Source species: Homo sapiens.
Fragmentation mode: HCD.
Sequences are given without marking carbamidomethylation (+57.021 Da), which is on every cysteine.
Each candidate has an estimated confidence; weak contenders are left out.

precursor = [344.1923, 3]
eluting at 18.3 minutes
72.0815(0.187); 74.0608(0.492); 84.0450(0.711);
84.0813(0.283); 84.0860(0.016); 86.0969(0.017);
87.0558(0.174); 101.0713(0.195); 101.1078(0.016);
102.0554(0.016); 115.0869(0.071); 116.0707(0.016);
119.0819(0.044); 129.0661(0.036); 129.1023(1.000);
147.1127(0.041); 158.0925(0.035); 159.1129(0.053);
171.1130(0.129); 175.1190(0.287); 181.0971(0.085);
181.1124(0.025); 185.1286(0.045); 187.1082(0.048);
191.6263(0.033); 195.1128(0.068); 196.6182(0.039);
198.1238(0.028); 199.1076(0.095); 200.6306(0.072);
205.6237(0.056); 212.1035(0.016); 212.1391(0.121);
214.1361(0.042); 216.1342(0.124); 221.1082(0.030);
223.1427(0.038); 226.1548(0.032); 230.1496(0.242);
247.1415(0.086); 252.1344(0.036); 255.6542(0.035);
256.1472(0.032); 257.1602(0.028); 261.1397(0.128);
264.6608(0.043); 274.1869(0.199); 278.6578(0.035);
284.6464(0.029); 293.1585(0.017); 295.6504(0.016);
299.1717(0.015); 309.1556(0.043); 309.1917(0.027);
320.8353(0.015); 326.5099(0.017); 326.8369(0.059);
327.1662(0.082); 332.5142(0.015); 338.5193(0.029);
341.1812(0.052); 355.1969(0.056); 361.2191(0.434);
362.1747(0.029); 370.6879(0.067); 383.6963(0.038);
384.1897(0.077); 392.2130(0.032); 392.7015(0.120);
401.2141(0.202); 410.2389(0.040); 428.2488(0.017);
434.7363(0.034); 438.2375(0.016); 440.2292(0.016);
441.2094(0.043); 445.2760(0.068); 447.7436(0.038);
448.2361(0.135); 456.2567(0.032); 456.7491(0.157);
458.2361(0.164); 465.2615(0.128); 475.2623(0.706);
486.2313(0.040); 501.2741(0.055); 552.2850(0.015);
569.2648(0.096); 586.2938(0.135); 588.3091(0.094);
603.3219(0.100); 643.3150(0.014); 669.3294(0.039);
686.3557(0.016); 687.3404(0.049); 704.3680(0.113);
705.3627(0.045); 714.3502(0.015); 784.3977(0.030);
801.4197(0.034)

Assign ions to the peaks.
y1 = 175.1190; y2 = 274.1869; y3 = 361.2191; y3^2+ = 181.1124; y4 = 475.2623; y5 = 603.3219; y6 = 704.3680; y7 = 801.4197; y7^2+ = 401.2141; y8^2+ = 465.2615; b2 = 230.1496; b4 = 428.2488; b5^2+ = 278.6578; y1-NH3 = 158.0925; y2-NH3 = 257.1602; y4-NH3 = 458.2361; y5-NH3 = 586.2938; y5-H2O^2+ = 293.1585; y6-H2O = 686.3557; y6-NH3 = 687.3404; y7-NH3 = 784.3977; y7-H2O^2+ = 392.2130; y7-NH3^2+ = 392.7015; y8-H2O^2+ = 456.2567; y8-NH3^2+ = 456.7491; b2-H2O = 212.1391; b3-H2O = 309.1917; b4-H2O = 410.2389; b4-H2O^2+ = 205.6237; b6-NH3^2+ = 327.1662; a1 = 74.0608; precursor-NH3^3+ = 338.5193; int SV-CO = 159.1129; int PT-CO = 171.1130; int PT-H2O = 181.0971; int SV = 187.1082; int PT = 199.1076; int KP = 226.1548; int PTQN = 441.2094; immonium V = 72.0815; immonium Q-NH3 = 84.0450; immonium K-NH3 = 84.0813; immonium N = 87.0558; immonium Q = 101.0713; immonium K = 101.1078

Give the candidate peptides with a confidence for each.
TKPTQNSVR
Est. probability: 0.99

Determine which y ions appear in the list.
y1, y2, y3, y4, y5, y6, y7 and y8.

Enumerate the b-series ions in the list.
b2, b4 and b5.